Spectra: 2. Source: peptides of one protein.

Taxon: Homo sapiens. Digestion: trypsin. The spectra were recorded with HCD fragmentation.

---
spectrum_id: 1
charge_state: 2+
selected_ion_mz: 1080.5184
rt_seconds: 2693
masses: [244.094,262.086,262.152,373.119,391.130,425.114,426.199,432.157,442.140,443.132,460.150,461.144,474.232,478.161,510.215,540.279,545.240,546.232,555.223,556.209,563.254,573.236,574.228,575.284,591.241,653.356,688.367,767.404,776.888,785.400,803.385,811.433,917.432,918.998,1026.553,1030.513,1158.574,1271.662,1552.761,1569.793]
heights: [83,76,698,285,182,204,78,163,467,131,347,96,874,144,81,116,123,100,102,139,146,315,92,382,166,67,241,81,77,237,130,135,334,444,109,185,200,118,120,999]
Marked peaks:
| m/z | ion |
|---|---|
| 262.152 | y2 |
| 474.232 | y4 |
| 575.284 | y5 |
| 688.367 | y6 |
| 803.385 | y7 |
| 917.432 | y8 |
| 1030.513 | y9 |
| 1158.574 | y10 |
| 1271.662 | y11 |
| 1569.793 | y14 |
| 785.400 | y14(2+) |
| 244.094 | b2 |
| 391.130 | b3 |
| 478.161 | b4 |
| 591.241 | b5 |
| 1552.761 | y14-NH3 |
| 776.888 | y14-NH3(2+) |
| 373.119 | b3-H2O |
| 460.150 | b4-H2O |
| 573.236 | b5-H2O |
| 574.228 | b5-NH3 |
| 563.254 | a5 |
| 262.086 | internal-NM(+15.99) |
| 540.279 | internal-PSNLQ |
Possible identities:
  ENM(+15.99)SLPSNLQLNDLTPDSR - 99%

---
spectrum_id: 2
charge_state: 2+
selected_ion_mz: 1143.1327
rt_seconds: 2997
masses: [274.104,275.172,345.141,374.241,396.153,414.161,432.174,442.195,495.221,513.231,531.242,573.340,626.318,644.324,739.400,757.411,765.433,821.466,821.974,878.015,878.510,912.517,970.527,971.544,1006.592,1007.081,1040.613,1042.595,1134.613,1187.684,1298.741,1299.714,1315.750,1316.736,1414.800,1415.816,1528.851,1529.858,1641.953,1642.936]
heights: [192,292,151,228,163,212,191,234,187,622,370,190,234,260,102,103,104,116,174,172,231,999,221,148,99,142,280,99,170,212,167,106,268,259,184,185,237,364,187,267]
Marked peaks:
| m/z | ion |
|---|---|
| 275.172 | y3 |
| 374.241 | y4 |
| 573.340 | y6 |
| 912.517 | y9 |
| 1040.613 | y10 |
| 1187.684 | y11 |
| 1315.750 | y12 |
| 1414.800 | y13 |
| 1528.851 | y14 |
| 821.466 | y15(2+) |
| 878.015 | y16(2+) |
| 1006.592 | y19(2+) |
| 274.104 | b3 |
| 345.141 | b4 |
| 432.174 | b5 |
| 531.242 | b6 |
| 644.324 | b7 |
| 757.411 | b8 |
| 970.527 | b10 |
| 414.161 | b5-H2O |
| 513.231 | b6-H2O |
| 626.318 | b7-H2O |
| 739.400 | b8-H2O |
| 1134.613 | p-NH3(2+) |
| 821.974 | y15(2+) iso1 |
| 878.510 | y16(2+) iso1 |
| 1415.816 | y13 iso1 |
| 1529.858 | y14 iso1 |
Possible identities:
  SAN(+0.98)ASVILNVQFKPEIAQVGAK - 99%

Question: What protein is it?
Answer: Transmembrane protein 25 (TMEM25, Q86YD3).

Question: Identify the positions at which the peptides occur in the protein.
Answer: SANASVILNVQFKPEIAQVGAK (117-138), ENMSLPSNLQLNDLTPDSR (294-312).

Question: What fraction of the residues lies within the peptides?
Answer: 41 of 366 residues; coverage 11%.